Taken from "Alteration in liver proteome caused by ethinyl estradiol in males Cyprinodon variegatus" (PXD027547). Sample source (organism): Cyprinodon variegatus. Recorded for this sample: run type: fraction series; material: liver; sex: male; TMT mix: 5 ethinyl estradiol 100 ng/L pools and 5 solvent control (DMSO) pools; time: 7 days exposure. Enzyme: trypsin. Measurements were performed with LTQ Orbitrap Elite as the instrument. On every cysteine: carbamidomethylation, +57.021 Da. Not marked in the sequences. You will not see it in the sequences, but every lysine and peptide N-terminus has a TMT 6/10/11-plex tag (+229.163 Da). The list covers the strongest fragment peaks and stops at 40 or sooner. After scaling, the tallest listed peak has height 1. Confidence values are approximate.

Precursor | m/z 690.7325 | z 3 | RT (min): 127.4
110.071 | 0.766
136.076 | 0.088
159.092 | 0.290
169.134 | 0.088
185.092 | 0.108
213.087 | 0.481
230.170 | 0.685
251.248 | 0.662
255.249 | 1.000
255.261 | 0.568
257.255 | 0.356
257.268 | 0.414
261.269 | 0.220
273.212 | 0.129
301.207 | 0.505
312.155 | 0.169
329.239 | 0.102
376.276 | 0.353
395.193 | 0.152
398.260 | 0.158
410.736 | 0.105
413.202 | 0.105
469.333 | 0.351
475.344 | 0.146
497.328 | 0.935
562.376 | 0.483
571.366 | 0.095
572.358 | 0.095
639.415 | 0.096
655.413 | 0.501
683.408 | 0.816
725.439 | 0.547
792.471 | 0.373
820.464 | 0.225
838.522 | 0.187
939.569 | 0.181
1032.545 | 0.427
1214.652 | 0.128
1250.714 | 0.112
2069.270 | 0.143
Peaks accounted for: {"imm. H": 110.071, "imm. Y": 136.076, "imm. W": 159.092, "PD-CO internal": 185.092, "PD internal": 213.087, "whole tag": 230.170, "a1+": 273.212, "b1+": 301.207, "PDV internal": 312.155, "y1+": 376.276, "b2+": 398.260, "b5++": 410.736, "PDVT internal": 413.202, "a3+": 469.333, "y2+": 475.344, "b3+": 497.328, "y3+": 562.376, "a4+": 655.413, "b4+": 683.408, "y4+": 725.439, "a5+": 792.471, "b5+": 820.464, "y5+": 838.522, "y6+": 939.569, "b7+": 1032.545, "b9-H2O+": 1214.652, "y9+": 1250.714}
Best candidate: APVWHPDVTLYSVK
Confidence in the match: almost certain
Mods: only the fixed ones
Calculated mass: 2069.1715 Da
Explained intensity: 70%
Cleavages seen: 12 of 13
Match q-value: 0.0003
Source protein: Thimet oligopeptidase (A0A3Q2CY70)
Organism: Cyprinodon variegatus
Neutral mass: 2069.176 Da